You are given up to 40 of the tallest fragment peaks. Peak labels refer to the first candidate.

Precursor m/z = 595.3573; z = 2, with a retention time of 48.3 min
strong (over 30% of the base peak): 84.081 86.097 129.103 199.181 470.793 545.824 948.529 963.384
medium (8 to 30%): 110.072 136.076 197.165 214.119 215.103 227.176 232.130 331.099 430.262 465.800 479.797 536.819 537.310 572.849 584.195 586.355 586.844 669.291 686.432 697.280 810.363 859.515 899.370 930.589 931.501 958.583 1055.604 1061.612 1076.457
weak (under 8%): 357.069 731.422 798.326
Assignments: 232.130 (y2), 686.432 (y6), 948.529 (y8), 1061.612 (y9), 731.422 (b6), 859.515 (b7), 430.262 (b7^2), 958.583 (b8), 479.797 (b8^2), 536.819 (b9^2), 214.119 (y2-H2O), 215.103 (y2-NH3), 931.501 (y8-NH3), 470.793 (b8-H2O^2), 1055.604 (b9-NH3), 930.589 (a8), 586.355 (prec-H2O^2), 586.844 (prec-NH3^2), 84.081 (immonium K-NH3), 86.097 (immonium L/I)
Potential peptides:
1. KLFDRAKVNV - 0.99
Modified residues: none | Mass error: +1.8 ppm | Protein: Ras GTPase-activating-like protein IQGAP1 (IQGAP1, P46940) | Position in protein: 1634-1643 | Organism: Homo sapiens | Neutral mass: 1188.700 Da | Residues the ladder does not order: F3-D4, R5-A6

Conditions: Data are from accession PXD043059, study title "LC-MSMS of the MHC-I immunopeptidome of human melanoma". The material is from Homo sapiens. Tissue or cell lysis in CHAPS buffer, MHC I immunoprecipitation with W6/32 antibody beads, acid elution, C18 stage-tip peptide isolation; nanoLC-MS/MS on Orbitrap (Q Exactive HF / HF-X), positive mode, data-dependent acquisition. Sample conditions: extract: MHC class I immunoprecipitated peptides. The peptides were not produced by a protease digestion step.